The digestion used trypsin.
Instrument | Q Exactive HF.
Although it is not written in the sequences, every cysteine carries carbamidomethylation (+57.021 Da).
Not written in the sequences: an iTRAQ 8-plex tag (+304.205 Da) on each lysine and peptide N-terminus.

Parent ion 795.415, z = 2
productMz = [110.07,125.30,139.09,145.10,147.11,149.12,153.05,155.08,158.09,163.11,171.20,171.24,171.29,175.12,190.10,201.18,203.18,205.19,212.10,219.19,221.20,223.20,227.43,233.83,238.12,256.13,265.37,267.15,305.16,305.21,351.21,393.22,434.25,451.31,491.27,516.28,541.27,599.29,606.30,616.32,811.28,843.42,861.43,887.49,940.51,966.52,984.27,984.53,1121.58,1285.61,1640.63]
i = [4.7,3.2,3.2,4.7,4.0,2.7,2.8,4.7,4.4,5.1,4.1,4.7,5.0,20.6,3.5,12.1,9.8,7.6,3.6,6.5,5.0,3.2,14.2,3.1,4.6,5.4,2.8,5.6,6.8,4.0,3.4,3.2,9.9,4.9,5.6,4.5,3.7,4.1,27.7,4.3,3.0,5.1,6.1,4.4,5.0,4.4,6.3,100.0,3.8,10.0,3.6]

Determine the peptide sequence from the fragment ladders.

With m/z 795.415 and charge 2+, the precursor has a neutral mass of 1588.815 Da.

With water plus a proton (19.018) as the starting point, the y ladder from the C-terminus reads:
y1 175.12: +156.10 = R
y 616.32: +441.20 = a gap, not read here
y 887.49: +271.17 = a gap, not read here
y 984.53: +97.04 = P
Delta mass, final y ion to intact peptide (MH+): 605.29 = a gap, perhaps D + W, after taking off the terminal +304.21

In the b series, reading runs from the N-terminus and begins at a proton (1.007):
b1 434.25: +433.24 = E with the terminal +304.21
b2 491.27: +57.02 = G
b3 606.30: +115.03 = D
b 861.43: +255.13 = a gap, not read here
b 1121.58: +260.15 = a gap, perhaps F + L/I
Beyond the last b ion, up to the whole peptide (MH+, less water): 450.23 = a gap, not read here

Joining the ladders at b 861.43 and y 887.49: 158.09 = a gap, not read here
Joining the ladders at b 861.43 and y 616.32: 113.08 = L/I
Joining the ladders at b 1121.58 and y 616.32: 147.07 = F
Joining the ladders at b 1121.58 and y 175.12: 294.13 = possibly F + F

So far the sequence reads EGDP[158.09]LF[294.13]R, with masses in place of the unread parts. L stands for leucine or isoleucine, which have the same mass.

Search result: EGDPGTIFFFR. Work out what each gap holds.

Gap 158.09 -> GT (158.069)
Gap 294.13 -> FF (294.137)
Whole peptide: calculated 1588.819 Da, measured 1588.815.

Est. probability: 0.99
Peak identities: 175.12 [y1], 616.32 [y4], 887.49 [y7], 984.53 [y8], 434.25 [b1], 491.27 [b2], 606.30 [b3], 861.43 [b6], 1121.58 [b8], 158.09 [y1-17], 305.16 [y2-17], 599.29 [y4-17], 966.52 [y8-18], 541.27 [y9-18^2], 843.42 [b6-18], 155.08 [int PG], 238.12 [int PGT-18], 256.13 [int PGT], 516.28 [int PGTIF]